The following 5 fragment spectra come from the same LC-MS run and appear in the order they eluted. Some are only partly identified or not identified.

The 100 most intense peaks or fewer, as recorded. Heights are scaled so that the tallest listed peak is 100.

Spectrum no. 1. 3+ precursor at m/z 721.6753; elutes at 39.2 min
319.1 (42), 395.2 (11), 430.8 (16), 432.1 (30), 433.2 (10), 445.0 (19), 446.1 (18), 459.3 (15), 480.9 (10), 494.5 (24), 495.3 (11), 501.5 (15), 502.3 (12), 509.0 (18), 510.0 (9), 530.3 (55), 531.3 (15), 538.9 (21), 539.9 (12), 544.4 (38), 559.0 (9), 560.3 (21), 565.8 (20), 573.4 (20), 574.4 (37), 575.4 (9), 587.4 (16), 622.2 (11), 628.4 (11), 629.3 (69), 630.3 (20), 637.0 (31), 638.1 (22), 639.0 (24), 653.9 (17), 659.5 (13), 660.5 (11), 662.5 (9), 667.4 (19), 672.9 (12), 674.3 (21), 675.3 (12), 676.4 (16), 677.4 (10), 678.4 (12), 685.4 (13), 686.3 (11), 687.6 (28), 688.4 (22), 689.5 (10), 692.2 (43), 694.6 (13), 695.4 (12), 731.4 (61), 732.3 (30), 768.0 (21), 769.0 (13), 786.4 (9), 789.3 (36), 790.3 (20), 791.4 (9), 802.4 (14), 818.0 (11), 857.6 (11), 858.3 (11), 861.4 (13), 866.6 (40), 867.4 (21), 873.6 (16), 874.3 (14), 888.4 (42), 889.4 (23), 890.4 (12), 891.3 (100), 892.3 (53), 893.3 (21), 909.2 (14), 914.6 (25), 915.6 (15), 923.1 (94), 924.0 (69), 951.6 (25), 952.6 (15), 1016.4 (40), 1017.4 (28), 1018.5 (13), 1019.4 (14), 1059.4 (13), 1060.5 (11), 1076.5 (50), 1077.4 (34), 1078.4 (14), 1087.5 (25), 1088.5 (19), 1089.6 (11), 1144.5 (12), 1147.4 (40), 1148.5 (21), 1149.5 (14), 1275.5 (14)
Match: MREIVC[+57.0215]VQAGQC[+57.0215]GNQIGS[+27.9949]K - 90%
Mods: carbamidomethylation on C6, carbamidomethylation on C12 and formylation on S18 | Share of listed intensity explained: 55% | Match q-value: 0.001
Peak labels: 319.1 = y3, 395.2 = b6++, 432.1 = y4, 433.2 = y4 iso1, 530.3 = b4, 531.3 = b4 iso1, 538.9 = y10++, 544.4 = b9++, 560.3 = y5, 574.4 = y11++, 629.3 = b5, 630.3 = b5 iso1, 637.0 = b11++, 674.3 = y6, 731.4 = y7, 732.3 = y7 iso1, 768.0 = y14++, 789.3 = b6, 790.3 = b6 iso1, 802.4 = b14++, 866.6 = b15++, 888.4 = b7, 889.4 = b7 iso1, 891.3 = y8, 892.3 = y8 iso1, 923.1 = b16++, 951.6 = b17++, 1016.4 = b8 or y18++, 1019.4 = y9, 1076.5 = y10, 1077.4 = y10 iso1, 1087.5 = b9, 1088.5 = b9 iso1, 1144.5 = b10, 1147.4 = y11, 1148.5 = y11 iso1, 1275.5 = y12

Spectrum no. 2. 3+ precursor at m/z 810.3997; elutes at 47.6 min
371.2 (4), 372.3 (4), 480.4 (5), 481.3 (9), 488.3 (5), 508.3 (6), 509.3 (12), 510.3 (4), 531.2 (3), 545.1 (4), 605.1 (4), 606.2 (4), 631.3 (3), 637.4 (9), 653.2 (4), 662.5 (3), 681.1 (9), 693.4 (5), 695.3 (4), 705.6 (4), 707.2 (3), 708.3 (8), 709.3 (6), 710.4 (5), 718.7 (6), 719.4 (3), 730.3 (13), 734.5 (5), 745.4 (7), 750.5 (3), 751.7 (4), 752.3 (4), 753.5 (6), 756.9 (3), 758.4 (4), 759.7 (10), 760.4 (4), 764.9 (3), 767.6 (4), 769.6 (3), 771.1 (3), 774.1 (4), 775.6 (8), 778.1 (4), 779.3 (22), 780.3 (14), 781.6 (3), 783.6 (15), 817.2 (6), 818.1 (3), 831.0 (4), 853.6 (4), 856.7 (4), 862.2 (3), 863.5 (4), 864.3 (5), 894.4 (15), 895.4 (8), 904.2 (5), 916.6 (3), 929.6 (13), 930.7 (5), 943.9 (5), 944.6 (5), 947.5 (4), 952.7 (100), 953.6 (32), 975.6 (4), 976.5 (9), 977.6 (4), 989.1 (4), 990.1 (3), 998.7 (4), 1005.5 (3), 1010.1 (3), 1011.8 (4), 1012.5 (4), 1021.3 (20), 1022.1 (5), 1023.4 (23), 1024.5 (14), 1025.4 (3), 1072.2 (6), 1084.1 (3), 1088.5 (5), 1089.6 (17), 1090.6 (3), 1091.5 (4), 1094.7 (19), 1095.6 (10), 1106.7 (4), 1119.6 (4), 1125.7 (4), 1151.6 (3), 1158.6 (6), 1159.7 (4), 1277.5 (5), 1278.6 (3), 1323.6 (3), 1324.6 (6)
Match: QLFHPEQLIS[+27.9949]GKEDAANNYAR - 90%
Mods: formylation on S10 | Share of listed intensity explained: 44% | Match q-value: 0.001
Peak labels: 371.2 = b3-H2O, 637.4 = y5, 681.1 = y18+++, 708.3 = y6, 730.3 = y19+++, 752.3 = b6, 759.7 = b13-H2O++, 779.3 = y7, 894.4 = y8, 895.4 = y8 iso1, 952.7 = y17++, 976.5 = b8-NH3, 977.6 = b8-NH3 iso1, 1005.5 = y9-H2O, 1021.3 = y18++, 1023.4 = y9, 1024.5 = y9 iso1, 1089.6 = b9-NH3, 1090.6 = b9-NH3 iso1, 1094.7 = y19++, 1151.6 = y10, 1323.6 = y12

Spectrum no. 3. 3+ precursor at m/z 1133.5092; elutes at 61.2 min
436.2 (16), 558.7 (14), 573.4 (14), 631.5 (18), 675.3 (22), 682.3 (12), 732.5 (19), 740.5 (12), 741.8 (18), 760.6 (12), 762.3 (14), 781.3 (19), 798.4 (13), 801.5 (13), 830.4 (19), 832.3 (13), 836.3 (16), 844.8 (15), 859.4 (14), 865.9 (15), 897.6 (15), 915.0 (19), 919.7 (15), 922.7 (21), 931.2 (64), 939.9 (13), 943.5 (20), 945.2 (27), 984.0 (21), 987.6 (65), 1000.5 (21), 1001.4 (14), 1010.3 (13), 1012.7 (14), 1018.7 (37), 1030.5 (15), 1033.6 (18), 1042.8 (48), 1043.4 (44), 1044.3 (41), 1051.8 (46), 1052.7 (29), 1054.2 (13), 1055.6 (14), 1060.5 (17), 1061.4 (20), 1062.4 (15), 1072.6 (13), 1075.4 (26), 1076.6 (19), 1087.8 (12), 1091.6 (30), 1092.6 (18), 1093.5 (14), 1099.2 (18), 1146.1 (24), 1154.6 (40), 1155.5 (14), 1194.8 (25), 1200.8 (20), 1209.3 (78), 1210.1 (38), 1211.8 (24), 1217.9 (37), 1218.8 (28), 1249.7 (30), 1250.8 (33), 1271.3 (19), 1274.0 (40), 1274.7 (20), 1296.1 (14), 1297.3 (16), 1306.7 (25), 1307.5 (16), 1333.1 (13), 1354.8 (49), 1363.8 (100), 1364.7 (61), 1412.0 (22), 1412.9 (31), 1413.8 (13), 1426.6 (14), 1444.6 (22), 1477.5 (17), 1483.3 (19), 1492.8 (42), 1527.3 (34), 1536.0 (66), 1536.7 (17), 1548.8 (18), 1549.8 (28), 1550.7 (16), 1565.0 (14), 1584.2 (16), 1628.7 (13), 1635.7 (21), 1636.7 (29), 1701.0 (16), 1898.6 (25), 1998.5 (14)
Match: EAESC[+57.0215]DC[+57.0215]LQGFQIC[+57.0215]HSLGGGTGS[+27.9949]GMGTLLISK - 30%
Peak labels: 573.4 = y5, 919.7 = y9, 931.2 = y19++, 987.6 = y20++, 1018.7 = b17++, 1051.8 = y21++, 1075.4 = b9-H2O or b19++, 1091.6 = y11, 1092.6 = y11 iso1, 1154.6 = b21++, 1217.9 = y24++, 1249.7 = y13, 1274.0 = y25++, 1306.7 = y14, 1307.5 = y14 iso1, 1363.8 = y15, 1364.7 = y15 iso1, 1412.0 = y27++, 1701.0 = y18

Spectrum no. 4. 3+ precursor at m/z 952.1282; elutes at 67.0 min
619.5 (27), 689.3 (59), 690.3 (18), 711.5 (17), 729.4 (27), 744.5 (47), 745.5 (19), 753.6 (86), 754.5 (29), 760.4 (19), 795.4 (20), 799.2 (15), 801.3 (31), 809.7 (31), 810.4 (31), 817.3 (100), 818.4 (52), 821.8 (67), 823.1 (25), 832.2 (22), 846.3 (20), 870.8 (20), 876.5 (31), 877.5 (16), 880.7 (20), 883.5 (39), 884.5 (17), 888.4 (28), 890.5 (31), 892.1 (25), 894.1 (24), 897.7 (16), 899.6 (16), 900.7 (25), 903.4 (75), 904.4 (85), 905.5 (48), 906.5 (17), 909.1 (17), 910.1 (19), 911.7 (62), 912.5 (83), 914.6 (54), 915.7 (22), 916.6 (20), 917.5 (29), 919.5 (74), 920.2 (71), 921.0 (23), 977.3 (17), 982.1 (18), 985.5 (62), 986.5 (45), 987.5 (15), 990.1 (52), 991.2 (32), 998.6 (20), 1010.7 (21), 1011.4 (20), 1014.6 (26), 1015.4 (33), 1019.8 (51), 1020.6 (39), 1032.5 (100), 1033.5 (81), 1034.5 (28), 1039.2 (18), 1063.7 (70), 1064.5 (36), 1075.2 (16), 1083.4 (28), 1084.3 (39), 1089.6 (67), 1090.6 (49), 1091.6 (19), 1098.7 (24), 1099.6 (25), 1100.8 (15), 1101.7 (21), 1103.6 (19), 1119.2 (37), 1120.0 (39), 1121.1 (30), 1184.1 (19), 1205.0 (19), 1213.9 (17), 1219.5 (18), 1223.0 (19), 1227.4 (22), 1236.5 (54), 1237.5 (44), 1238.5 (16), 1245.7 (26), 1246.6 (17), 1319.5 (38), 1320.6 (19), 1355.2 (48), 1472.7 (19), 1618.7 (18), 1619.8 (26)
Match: [+42.0106]-AGPYGQIFRPDNFIFGQSGAGNNWAK - 45%
Peak labels: 689.3 = y6, 690.3 = y6 iso1, 729.4 = b7, 753.6 = b13++, 760.4 = y7, 810.4 = b14++, 817.3 = y8, 818.4 = y8 iso1, 876.5 = b8, 877.5 = b8 iso1, 883.5 = b15++, 904.4 = y9, 905.5 = y9 iso1, 911.7 = y17++ or b16++, 914.6 = y25+++, 990.1 = y18++, 1014.6 = b9-H2O or y10-H2O, 1019.8 = b18++, 1032.5 = b9 or y10, 1039.2 = b19-H2O++, 1063.7 = y19++, 1083.4 = b20++, 1089.6 = y11, 1090.6 = y11 iso1, 1120.0 = y20++, 1184.1 = y21++, 1236.5 = y12, 1237.5 = y12 iso1, 1319.5 = b24++, 1618.7 = b14

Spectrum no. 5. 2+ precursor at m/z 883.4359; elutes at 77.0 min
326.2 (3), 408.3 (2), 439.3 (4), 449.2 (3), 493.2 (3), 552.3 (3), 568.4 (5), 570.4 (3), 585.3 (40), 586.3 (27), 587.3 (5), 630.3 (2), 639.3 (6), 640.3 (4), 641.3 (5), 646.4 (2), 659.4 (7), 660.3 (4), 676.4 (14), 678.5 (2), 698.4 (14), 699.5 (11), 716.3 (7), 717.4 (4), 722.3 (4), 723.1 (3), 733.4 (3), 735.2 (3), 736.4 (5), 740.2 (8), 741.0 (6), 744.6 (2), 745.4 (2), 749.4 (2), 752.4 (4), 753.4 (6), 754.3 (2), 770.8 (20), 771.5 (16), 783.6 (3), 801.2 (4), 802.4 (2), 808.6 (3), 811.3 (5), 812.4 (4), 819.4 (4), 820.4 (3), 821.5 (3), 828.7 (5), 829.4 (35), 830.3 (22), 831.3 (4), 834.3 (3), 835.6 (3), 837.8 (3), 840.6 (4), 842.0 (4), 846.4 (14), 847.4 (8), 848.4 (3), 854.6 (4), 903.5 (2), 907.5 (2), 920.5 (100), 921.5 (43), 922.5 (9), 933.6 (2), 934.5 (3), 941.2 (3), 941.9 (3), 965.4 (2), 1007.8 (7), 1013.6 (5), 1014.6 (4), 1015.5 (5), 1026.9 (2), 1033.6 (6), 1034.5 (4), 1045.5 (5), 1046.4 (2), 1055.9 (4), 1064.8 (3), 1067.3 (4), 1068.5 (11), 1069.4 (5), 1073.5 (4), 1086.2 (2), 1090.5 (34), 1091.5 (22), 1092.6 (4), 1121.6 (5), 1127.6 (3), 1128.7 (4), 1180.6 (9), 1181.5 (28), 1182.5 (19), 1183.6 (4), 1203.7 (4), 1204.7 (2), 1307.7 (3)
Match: DFADNLGIPFLETS[+27.9949]AK - 20% or DFADNLGIPFLETSAK[+27.9949] - 10% or DFADNLGIPFLET[+27.9949]SAK - 5%
Peak labels, assuming the first: 449.2 = b4, 676.4 = y6 or b6, 716.3 = b7-NH3, 717.4 = b7-NH3 iso1, 733.4 = b7, 829.4 = b8-NH3, 830.3 = b8-NH3 iso1, 846.4 = b8, 847.4 = b8 iso1, 903.5 = y8-NH3, 920.5 = y8, 921.5 = y8 iso1, 1015.5 = y9-H2O, 1033.6 = y9, 1034.5 = y9 iso1, 1090.5 = y10, 1091.5 = y10 iso1

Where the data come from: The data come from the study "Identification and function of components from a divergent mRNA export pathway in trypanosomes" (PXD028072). Material from Trypanosoma cruzi Dm28c was analysed. The study looks for protein interactors of the mRNA export factors TcSub2 and TceIF4AIII in Trypanosoma cruzi, to find new parts of the trypanosome mRNA maturation and export machinery. Each bait purification is paired with a wild-type control purification. The sample: strain: Dm28c; genotype: wild type. Proteolytic enzyme: trypsin. Analysis was carried out on LTQ Orbitrap XL ETD. Fragment m/z values are accurate only to about 0.5.